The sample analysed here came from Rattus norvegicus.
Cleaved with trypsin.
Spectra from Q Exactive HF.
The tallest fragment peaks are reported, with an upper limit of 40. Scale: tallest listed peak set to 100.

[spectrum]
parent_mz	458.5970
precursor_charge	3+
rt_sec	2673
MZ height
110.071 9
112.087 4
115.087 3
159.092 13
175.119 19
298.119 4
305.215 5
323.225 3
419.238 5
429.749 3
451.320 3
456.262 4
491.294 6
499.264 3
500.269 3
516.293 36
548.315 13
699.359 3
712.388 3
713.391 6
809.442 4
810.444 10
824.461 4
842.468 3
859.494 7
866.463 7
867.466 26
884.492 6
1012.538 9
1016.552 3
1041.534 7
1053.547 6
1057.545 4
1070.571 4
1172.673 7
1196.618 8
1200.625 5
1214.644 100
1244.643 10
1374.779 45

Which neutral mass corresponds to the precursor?
1372.769 Da, calculated as (m/z − 1.00728) × 3.

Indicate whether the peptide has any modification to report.
Yes, a TMTpro tag on the N-terminus.

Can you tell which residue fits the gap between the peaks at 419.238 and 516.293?
Observed 97.055, residue mass 97.053, matched to proline (P).

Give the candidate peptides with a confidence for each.
1) [+304.2071]-WGPGRPPFR [99%]

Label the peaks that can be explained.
{"175.119": "y1+", "419.238": "y3+", "516.293": "y4+", "491.294": "b1+", "548.315": "b2+", "429.749": "b5++", "499.264": "y4-NH3+", "712.388": "y6-NH3+", "809.442": "y7-NH3+", "866.463": "y8-NH3+", "112.087": "imm(R-NH3)", "159.092": "imm(W)", "305.215": "cleaved tag"}

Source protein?
Syntaxin binding protein 5L (Stxbp5l, D3ZU84), residues 780 to 788.